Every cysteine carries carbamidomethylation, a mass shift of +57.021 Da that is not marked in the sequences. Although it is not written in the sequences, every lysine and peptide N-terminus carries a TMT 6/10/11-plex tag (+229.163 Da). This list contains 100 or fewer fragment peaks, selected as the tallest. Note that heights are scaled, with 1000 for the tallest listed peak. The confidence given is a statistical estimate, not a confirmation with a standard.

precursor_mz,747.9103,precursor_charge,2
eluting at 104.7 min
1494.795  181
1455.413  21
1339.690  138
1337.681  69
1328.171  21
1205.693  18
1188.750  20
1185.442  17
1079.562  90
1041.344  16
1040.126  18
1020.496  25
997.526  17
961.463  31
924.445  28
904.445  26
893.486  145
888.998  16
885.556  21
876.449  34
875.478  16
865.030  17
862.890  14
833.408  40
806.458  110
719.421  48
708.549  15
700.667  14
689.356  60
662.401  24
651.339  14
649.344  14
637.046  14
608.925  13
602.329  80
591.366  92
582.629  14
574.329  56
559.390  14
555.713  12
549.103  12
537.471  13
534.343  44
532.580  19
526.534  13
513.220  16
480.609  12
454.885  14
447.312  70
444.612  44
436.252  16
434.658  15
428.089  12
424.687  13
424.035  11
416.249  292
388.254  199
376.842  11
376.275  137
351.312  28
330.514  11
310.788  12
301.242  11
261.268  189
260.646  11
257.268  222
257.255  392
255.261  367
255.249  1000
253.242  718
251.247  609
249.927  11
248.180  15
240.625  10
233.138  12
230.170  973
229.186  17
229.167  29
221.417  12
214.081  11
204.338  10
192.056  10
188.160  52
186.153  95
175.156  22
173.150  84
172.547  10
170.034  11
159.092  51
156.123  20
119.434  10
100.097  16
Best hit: WWSSGAGSAK
Assignment confidence: almost certain, 99%
Modified residues: only the fixed ones | Monoisotopic mass: 1493.8033 Da | Share of listed intensity explained: 37% | Bond coverage: 9 of 9 | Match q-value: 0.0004 | Stretches of unproven order: none
Fragment ions: 159.092 [immonium W], 230.170 [tag ion], 376.275 [y1], 388.254 [a1], 416.249 [b1], 447.312 [y2], 534.343 [y3], 574.329 [a2], 591.366 [y4], 602.329 [b2], 662.401 [y5], 689.356 [b3], 719.421 [y6], 806.458 [y7], 833.408 [b5], 875.478 [y8-H2O], 876.449 [y8-NH3], 893.486 [y8], 904.445 [b6], 961.463 [b7], 1079.562 [y9], 1494.795 [parent]

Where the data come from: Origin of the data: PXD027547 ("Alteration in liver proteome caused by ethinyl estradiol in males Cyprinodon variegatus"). organism=Cyprinodon variegatus. Experimental condition: run type: fraction series; material: liver; sex: male; TMT mix: 5 ethinyl estradiol 100 ng/L pools and 5 solvent control (DMSO) pools; time: 7 days exposure. Enzymatic digestion was performed using trypsin. Instrument = LTQ Orbitrap Elite.